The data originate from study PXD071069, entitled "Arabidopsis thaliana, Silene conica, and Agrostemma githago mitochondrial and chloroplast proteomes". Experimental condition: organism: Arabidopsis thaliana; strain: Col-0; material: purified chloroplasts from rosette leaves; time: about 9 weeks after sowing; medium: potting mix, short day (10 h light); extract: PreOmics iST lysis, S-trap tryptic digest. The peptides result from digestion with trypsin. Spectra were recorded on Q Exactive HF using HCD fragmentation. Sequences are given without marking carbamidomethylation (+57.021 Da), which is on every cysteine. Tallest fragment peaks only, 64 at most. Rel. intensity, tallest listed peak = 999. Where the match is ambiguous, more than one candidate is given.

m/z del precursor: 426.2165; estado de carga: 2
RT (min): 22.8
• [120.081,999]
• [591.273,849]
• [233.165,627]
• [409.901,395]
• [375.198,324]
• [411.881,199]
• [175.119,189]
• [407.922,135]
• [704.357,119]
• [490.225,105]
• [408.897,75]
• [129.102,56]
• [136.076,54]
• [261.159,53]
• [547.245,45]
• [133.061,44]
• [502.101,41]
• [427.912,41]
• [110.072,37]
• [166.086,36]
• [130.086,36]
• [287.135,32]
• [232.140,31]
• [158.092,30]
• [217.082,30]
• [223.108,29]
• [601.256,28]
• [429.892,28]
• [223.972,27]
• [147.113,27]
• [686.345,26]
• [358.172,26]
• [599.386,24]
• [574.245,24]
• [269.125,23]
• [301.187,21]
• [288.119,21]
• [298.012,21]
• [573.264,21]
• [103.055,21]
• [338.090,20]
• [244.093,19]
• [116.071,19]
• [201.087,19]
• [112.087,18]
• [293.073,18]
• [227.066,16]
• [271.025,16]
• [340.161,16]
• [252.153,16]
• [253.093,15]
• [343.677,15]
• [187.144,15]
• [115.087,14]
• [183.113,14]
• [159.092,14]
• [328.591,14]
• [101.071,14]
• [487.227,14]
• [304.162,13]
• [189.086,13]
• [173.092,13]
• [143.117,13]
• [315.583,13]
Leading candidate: FITDAER (confidence 99%)
Chemical formula: C37H58N10O13 | Monoisotopic mass: 850.4185 Da | Matched intensity: 67% | Bonds covered: 6 of 6 | Measured neutral mass: 850.418 Da | Order not shown by the fragments: none
Fragment ions:
y_1 175.119
y_2 304.162
y_3 375.198
y_4 490.225
y_5 591.273
y_6 704.357
b_2 261.159
y_1-NH3 158.092
y_2-NH3 287.135
y_3-NH3 358.172
y_5-H2O 573.264
y_5-NH3 574.245
y_6-H2O 686.345
y_6-H2O 2+ 343.677
a_2 233.165
AE-CO internal 173.092
TD-CO internal 189.086
AE internal 201.087
TD internal 217.082
TDA internal 288.119
immonium R-NH3 112.087
immonium F 120.081